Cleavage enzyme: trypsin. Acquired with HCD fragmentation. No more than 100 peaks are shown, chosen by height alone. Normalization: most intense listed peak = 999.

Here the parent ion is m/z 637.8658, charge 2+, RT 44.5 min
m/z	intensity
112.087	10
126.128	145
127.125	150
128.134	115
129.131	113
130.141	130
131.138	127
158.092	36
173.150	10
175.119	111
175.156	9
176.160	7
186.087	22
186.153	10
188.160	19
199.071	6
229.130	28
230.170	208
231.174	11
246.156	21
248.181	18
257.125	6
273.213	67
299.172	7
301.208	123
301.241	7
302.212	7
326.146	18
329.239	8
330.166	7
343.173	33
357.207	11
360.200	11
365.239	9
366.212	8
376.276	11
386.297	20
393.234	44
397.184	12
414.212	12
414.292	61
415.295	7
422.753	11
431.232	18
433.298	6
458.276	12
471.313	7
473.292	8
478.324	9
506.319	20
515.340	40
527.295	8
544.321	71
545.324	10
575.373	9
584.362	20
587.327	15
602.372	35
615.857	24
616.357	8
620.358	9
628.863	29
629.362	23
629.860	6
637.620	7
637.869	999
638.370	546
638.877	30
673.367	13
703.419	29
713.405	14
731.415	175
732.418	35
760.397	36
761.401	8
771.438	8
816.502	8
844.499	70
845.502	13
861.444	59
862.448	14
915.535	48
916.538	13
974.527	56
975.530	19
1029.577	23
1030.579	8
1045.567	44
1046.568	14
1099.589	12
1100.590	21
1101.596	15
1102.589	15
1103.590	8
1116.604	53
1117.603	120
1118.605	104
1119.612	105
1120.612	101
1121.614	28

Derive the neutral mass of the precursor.
It is 1273.717 Da, since (m/z − 1.00728) × 2 gives that value.

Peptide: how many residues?
10 residues in total.

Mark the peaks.
y1 +R (175.119); y2 +A (246.156); y3 +N (360.200); y4 +A (431.232); y5 +L (544.321); y6 +E (673.367); y7 +S (760.397); y8 +T (861.444); y9 +L (974.527); b1 +(+229.16)-A (301.208); b2 +L (414.292); b3 +T (515.340); b4 +S (602.372); b5 +E (731.415); b6 +L (844.499); b7 +A (915.535); b8 +N (1029.577); y1-NH3 (158.092); y2-NH3 (229.130); y3-NH3 (343.173); y4-NH3 (414.212); y5-NH3 (527.295); b4-H2O (584.362); b5-H2O (713.405); a1 (273.213); a2 (386.297); a5 (703.419); a6 (816.502); parent-H2O 2+ (628.863); parent 2+ (637.869); internal AN (186.087); internal ANA (257.125); internal LAN (299.172); internal SEL (330.166); R-NH3 immonium (112.087); cleaved tag (230.170); reporter (126.128); reporter (127.125); reporter (128.134); reporter (129.131); reporter (130.141); reporter (131.138); cleaved tag 13C (231.174); b1 13C (302.212); b2 13C (415.295); y5 13C (545.324); parent-H2O 2+ 13C (629.362); parent-H2O 2+ 13C2 (629.860); parent 2+ 13C (638.370); parent 2+ 13C2 (638.877); b5 13C (732.418); y7 13C (761.401); b6 13C (845.502); y8 13C (862.448); b7 13C (916.538); y9 13C (975.530); b8 13C (1030.579)

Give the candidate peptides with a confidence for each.
(+229.16)-ALTSELANAR (99%)

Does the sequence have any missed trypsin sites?
No, none.

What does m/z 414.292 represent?
That's b2 at m/z 414.292, in other words the first 2 residues (AL), charge 1+.

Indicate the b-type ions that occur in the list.
b1, b2, b3, b4, b5, b6, b7 and b8.